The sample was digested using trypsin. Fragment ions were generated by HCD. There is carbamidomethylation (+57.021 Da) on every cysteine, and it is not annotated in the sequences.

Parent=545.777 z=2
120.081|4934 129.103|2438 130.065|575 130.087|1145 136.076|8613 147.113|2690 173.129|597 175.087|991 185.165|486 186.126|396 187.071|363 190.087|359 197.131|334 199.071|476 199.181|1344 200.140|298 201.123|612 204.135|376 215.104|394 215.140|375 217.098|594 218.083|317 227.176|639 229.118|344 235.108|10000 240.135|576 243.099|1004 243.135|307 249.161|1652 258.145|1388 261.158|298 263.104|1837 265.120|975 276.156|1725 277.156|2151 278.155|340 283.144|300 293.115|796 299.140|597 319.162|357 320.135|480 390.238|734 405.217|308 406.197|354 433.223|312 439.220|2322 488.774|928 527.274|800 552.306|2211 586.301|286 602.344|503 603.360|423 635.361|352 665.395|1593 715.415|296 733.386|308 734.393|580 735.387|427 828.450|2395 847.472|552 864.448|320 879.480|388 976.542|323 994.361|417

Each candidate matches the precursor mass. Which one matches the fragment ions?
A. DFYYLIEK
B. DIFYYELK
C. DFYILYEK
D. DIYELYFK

C
Matched fragment ions of the b and y series: 5 for A, 3 for B, 7 for C and 2 for D.

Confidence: 0.99
Fragment annotation:
235.108,a2
136.076,Imm-Y
120.081,Imm-F
147.113,y1
129.103,y1-H2O
828.450,y6
439.220,y3
552.306,y4
277.156,internal YI
263.104,b2
276.156,y2
249.161,internal YI-CO
665.395,y5
258.145,y2-H2O
199.181,internal IL-CO
130.087,y1-NH3
265.120,internal YE-CO
293.115,internal YE
390.238,internal YIL
227.176,internal IL
406.197,internal LYE